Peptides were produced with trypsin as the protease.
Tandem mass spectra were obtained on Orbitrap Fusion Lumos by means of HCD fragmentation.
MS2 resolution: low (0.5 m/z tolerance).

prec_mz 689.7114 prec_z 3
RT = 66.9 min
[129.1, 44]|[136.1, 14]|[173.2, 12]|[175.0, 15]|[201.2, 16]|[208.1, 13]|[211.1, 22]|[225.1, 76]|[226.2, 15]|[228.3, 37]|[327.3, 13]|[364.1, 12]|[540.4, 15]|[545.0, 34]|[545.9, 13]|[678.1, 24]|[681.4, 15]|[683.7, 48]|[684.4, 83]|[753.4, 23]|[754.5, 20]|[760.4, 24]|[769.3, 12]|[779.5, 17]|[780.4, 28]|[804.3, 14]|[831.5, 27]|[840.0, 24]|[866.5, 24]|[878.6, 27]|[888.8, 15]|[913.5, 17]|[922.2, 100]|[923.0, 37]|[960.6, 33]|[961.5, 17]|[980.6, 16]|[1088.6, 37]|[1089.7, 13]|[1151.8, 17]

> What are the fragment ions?
175.0: y1; 760.4: y7; 831.5: y8; 960.6: y9; 1088.6: y10; 545.0: y10(2+); 878.6: y16(2+); 922.2: y17(2+); 225.1: b2; 540.4: b5; 753.4: b7; 866.5: b8; 840.0: b16(2+); 683.7: precursor-H2O(3+); 1089.7: y10 M+1

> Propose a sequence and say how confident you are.
SHSDIVNLIKEAGNTVTLR
Confidence in the match: 99%

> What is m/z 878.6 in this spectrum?
The ion observed at m/z 878.6 is y16(2+). It represents the last 16 residues (DIVNLIKEAGNTVTLR), charge 2+.

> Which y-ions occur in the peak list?
y1, y7, y8, y9, y10, y16 and y17.

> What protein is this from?
Membrane-associated guanylate kinase, WW and PDZ domain-containing protein 1 (Magi1, Q6RHR9), residues 1051 to 1069.

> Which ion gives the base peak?
The annotation at m/z 922.2 is y17(2+), which stands for the last 17 residues (SDIVNLIKEAGNTVTLR), charge 2+.